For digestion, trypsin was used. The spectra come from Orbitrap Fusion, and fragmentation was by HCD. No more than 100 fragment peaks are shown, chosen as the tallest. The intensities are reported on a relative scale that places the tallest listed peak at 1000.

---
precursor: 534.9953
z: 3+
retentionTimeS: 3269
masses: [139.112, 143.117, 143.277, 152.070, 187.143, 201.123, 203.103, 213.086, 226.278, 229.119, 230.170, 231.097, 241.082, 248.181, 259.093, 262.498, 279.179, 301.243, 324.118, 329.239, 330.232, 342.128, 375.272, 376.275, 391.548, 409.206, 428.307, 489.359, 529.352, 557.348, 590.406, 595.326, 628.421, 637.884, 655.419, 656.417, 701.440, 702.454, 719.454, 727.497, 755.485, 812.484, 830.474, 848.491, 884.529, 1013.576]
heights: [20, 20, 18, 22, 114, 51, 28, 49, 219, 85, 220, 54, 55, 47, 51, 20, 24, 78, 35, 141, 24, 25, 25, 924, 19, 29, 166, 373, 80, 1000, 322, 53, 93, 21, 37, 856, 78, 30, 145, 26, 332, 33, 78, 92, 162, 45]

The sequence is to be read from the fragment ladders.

The precursor sits at m/z 534.9953 with charge 3+, so the neutral mass is 1601.964 Da.

Stepping through the y ions from the C-terminus, beginning from water plus a proton (19.018):
y1 376.275: +357.257 = K(+229.16)
y2 489.359: +113.084 = L/I
y3 590.406: +101.047 = T
y4 719.454: +129.048 = E
y5 848.491: +129.037 = E
The gap from the last y ion to the whole peptide (MH+) is 754.48, which corresponds to unidentified residues

b series from the N-terminal end, starting value H+ (1.007):
b1 329.239: +328.232 = V with the terminal +229.16
b2 428.307: +99.068 = V
b3 557.348: +129.041 = E
b4 656.417: +99.069 = V
b5 755.485: +99.068 = V
b6 884.529: +129.044 = E
b7 1013.576: +129.047 = E
What remains between the final b ion and the whole peptide (MH+, less water)? 571.38 = unidentified residues

The spectrum is assigned to [TMT6plex]-VVEVVEETIK[TMT6plex], calculated mass 1601.965 Da. The mass differences alone cannot distinguish L from I.

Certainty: very strong
Fragment annotation:
m/z 201.123: VE-CO internal
m/z 203.103: ET-CO internal
m/z 213.086: ET-H2O internal
m/z 229.119: VE internal
m/z 230.170: cleaved tag
m/z 231.097: ET internal
m/z 241.082: EE-H2O internal
m/z 259.093: EE internal
m/z 301.243: a1
m/z 329.239: b1
m/z 376.275: y1
m/z 428.307: b2
m/z 489.359: y2
m/z 529.352: a3
m/z 557.348: b3
m/z 590.406: y3
m/z 628.421: a4
m/z 656.417: b4
m/z 701.440: y4-H2O
m/z 719.454: y4
m/z 755.485: b5
m/z 830.474: y5-H2O
m/z 848.491: y5
m/z 884.529: b6
m/z 1013.576: b7